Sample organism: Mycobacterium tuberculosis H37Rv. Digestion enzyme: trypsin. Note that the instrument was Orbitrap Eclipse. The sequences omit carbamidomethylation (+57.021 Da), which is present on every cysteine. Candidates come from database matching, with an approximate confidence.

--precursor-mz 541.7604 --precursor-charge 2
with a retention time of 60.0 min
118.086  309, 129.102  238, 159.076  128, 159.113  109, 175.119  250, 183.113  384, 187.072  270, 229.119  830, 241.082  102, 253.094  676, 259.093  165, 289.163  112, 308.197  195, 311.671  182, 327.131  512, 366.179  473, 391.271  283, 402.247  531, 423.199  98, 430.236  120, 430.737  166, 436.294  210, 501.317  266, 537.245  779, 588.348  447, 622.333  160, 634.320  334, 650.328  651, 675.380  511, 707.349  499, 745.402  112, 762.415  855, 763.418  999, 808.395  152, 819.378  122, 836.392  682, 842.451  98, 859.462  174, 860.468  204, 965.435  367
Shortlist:
1. DHIGNIGEEV - 99%
Elemental formula: C45H71N13O18
Theoretical neutral mass: 1081.5040 Da
Error: +2.1 ppm
Explained intensity: 41%
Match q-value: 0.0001
Taxon: Mycobacterium tuberculosis
Measured neutral mass: 1081.506 Da
Residues the ladder does not order: D1-H2
Fragment matches: y1 = 118.086; y2-H2O = 229.119; b2 = 253.094; b3 = 366.179; b4 = 423.199; b5 = 537.245; a6 = 622.333; b6 = 650.328; b7 = 707.349; a8 = 808.395; b8 = 836.392; b9 = 965.435
Probably co-isolated: KPPLPGGDPSSSVLNR/3 at m/z 540.96, with y1 = 175.119; y2 = 289.163; y3 = 402.247; b4 = 436.294; y4 = 501.317; y5 = 588.348; y6 = 675.380; b8 = 762.415; y8 = 859.462